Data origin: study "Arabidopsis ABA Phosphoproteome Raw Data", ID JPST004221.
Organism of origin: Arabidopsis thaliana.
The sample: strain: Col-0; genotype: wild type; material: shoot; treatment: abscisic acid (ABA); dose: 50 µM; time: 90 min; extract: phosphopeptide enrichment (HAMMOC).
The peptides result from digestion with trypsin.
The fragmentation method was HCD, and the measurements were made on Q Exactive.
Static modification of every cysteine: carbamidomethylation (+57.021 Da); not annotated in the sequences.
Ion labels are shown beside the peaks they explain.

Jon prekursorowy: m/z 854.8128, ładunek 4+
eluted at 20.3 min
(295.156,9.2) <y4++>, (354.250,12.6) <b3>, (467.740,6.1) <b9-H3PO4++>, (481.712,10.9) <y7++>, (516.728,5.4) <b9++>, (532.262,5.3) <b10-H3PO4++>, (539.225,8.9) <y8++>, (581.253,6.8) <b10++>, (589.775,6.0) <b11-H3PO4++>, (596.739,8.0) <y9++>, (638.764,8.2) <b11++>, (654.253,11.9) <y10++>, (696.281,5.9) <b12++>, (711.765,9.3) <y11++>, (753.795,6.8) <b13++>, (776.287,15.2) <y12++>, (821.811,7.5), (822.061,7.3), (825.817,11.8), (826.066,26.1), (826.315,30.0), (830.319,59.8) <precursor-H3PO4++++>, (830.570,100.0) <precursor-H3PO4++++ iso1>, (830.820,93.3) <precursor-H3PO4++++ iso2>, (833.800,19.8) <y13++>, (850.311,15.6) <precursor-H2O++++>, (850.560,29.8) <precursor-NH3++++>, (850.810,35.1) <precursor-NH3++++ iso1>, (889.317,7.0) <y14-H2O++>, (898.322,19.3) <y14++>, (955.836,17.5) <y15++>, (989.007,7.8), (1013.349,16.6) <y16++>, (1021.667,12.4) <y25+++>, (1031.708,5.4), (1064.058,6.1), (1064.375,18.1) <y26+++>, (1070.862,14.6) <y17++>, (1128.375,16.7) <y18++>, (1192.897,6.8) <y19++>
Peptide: KPKPGNQS[Phospho]DEDDDDEDEDDDDEEDERER (99%)
Modified residues: phosphorylation on S8; Calculated monoisotopic mass: 3415.2241 Da; Precursor error: -0.6 ppm; Share of listed intensity explained: 86%; Precursor neutral mass: 3415.222 Da; Residues whose order the peaks leave open: K1-P2, P4-D9, E22-D24, E25-R28